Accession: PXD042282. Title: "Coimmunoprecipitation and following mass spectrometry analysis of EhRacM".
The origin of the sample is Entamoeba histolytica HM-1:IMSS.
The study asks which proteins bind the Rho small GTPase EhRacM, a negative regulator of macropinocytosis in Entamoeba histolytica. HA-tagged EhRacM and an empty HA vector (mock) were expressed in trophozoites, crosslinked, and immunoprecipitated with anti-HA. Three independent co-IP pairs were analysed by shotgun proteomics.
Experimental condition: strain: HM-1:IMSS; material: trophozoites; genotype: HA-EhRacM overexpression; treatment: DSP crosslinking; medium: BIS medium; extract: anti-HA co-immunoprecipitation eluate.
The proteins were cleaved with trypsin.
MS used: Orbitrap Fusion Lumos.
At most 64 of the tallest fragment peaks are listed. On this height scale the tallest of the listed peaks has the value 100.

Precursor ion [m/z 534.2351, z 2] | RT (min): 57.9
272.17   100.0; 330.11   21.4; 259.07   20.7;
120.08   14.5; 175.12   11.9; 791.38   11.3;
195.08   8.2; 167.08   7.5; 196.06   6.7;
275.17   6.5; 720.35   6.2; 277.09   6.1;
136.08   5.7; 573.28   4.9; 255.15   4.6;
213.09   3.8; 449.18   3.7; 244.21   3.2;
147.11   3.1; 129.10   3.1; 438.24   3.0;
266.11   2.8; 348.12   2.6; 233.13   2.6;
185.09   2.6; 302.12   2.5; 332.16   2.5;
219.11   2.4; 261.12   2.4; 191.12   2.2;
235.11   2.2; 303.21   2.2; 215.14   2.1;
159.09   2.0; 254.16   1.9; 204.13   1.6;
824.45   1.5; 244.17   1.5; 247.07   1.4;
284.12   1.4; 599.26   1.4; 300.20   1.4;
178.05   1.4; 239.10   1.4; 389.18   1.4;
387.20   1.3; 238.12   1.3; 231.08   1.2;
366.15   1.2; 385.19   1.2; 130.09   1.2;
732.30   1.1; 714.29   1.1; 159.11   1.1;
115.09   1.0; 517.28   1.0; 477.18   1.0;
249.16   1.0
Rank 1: EM(ox)AFWDPR
Chance of being right: 0.99
Mods: oxidation on M2; Precursor mass error: +1.3 ppm; Bond coverage: 6 of 7; Protein: Coronin (EHI_083590, C4M943); Position in protein: 243-250; Protein's organism: Entamoeba histolytica; Precursor neutral mass: 1066.456 Da; Order taken from the database: E1-M2
Labelled peaks: 175.12 y1; 272.17 y2; 387.20 y3; 573.28 y4; 720.35 y5; 791.38 y6; 277.09 b2; 348.12 b3; 254.16 y2-H2O; 255.15 y2-NH3; 213.09 b2-CH4SO; 259.07 b2-H2O; 284.12 b3-CH4SO; 330.11 b3-H2O; 477.18 b4-H2O; 732.30 b6-CH4SO; 191.12 internal-AF-CO; 219.11 internal-AF; 366.15 internal-M(ox)AF; 449.18 internal-FWD; 120.08 imm(F); 159.09 imm(W)